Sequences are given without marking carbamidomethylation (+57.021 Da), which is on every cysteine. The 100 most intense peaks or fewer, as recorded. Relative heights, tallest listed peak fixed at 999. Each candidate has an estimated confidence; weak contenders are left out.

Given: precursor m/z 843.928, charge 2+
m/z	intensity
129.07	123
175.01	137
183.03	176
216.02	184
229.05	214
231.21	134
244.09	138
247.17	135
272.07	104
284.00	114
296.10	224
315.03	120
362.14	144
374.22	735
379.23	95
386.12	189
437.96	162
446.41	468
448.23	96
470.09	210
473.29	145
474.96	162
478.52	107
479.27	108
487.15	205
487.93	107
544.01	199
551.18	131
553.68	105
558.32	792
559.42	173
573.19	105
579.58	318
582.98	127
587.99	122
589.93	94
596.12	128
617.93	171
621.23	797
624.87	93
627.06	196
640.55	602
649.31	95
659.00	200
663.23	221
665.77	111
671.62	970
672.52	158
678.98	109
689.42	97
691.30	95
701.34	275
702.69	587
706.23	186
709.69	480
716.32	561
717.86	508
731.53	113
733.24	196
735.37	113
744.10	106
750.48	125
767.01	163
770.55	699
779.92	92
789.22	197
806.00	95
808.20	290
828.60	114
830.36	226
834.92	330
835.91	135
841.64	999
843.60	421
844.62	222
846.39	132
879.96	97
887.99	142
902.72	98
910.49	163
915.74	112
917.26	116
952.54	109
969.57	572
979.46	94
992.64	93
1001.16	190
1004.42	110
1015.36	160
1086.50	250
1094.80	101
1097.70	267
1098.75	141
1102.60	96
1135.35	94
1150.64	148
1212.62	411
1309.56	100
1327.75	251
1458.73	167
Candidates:
* LDMDDQQAVIALAQR [firm]
Mods: none
Formula: C70H119N21O25S
Measured neutral mass: 1685.841 Da
Identified fragments: 175.01 is y1+, 229.05 is b2+, 374.22 is y3+, 558.32 is y5+, 559.42 is y5+ isotope, 671.62 is y6+, 672.52 is y6+ isotope, 701.34 is b6-NH3+, 770.55 is y7+, 834.92 is precursor-H2O++, 841.64 is y8+, 846.39 is b7+, 952.54 is y9-NH3+, 969.57 is y9+, 1097.70 is y10+, 1098.75 is y10+ isotope, 1212.62 is y11+, 1327.75 is y12+, 1458.73 is y13+

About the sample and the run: Peptides were generated by digestion with trypsin. How were the spectra acquired? On Orbitrap Fusion, using HCD. Fragment tolerance: 0.5 m/z.